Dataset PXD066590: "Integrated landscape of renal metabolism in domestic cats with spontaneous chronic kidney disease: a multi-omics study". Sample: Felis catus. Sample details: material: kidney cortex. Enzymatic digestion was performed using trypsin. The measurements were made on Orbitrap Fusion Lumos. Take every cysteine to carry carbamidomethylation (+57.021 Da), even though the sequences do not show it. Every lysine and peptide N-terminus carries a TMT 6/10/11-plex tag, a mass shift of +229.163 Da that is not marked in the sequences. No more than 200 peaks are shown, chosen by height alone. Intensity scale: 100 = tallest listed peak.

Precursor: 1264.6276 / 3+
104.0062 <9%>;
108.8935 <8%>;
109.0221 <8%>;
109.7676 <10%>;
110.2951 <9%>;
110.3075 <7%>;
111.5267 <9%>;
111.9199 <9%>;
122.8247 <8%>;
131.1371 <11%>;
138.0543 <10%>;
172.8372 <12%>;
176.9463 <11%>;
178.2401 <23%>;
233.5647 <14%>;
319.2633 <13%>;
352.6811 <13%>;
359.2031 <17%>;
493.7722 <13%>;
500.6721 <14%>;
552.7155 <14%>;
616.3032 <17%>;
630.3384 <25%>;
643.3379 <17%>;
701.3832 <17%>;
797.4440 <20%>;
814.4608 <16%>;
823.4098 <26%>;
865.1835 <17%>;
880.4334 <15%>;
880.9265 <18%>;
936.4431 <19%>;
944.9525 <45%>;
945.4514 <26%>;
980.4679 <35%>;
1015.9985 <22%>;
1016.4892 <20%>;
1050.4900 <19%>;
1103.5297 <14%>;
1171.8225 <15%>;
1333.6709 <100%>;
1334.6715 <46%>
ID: REDAITQQNTMQNEAASLLDPGSSYLLQEPSR
Confidence: good
Calculated monoisotopic mass: 3790.8635 Da
Error: -0.7 ppm
Explained intensity: 57%
Backbone bonds with an ion: 12 of 31
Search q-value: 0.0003
Organism: Felis catus
Precursor neutral mass: 3790.861 Da
Fragment matches: 131.1371: reporter | 359.2031: y3 | 616.3032: y5 | 630.3384: b3 | 643.3379: b9^2 | 701.3832: b4 | 814.4608: b5 | 823.4098: b12^2 | 880.4334: b13^2 | 936.4431: b14-NH3^2 | 944.9525: b14^2 | 945.4514: b14^2 iso1 | 980.4679: b15^2 | 1015.9985: b16^2 | 1333.6709: y12 | 1334.6715: y12 iso1